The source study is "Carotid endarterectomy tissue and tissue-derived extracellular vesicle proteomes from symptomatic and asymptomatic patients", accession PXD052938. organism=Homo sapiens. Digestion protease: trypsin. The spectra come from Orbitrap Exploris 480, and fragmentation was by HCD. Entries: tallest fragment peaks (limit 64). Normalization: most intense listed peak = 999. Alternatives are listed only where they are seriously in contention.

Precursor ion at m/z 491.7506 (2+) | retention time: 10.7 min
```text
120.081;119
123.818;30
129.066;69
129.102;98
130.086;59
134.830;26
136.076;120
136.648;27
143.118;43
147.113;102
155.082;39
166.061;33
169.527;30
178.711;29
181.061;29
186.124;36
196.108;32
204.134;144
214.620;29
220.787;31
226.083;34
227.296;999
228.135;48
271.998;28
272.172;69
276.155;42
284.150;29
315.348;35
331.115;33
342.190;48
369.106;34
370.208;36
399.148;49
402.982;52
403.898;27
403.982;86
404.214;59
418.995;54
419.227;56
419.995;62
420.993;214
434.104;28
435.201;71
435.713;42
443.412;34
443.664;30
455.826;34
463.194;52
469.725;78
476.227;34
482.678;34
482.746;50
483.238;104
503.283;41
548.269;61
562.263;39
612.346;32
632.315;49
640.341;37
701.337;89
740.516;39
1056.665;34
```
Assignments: 129.10 is y1-H2O, 130.09 is y1-NH3, 147.11 is y1, 186.12 is y2-H2O, 204.13 is y2, 226.08 is b2-H2O, 370.21 is y7^2, 404.21 is y4, 463.19 is b4-NH3, 482.75 is precursor-H2O^2, 483.24 is precursor-NH3^2, 503.28 is y5, 562.26 is b5-NH3, 632.32 is b6-H2O, 640.34 is y6
Potential peptides:
* QDVHVAEGK (99%)
Molecular formula: C41H67N13O15
Calculated monoisotopic mass: 981.4880 Da
Error: -1.3 ppm
Protein: Myosin light chain kinase, smooth muscle (MYLK, Q15746)
Protein positions: 1105-1113
Neutral mass: 981.487 Da
Termini: one end was not made by the enzyme
Order not fixed by the main ion series: Q1-D2, A6-E7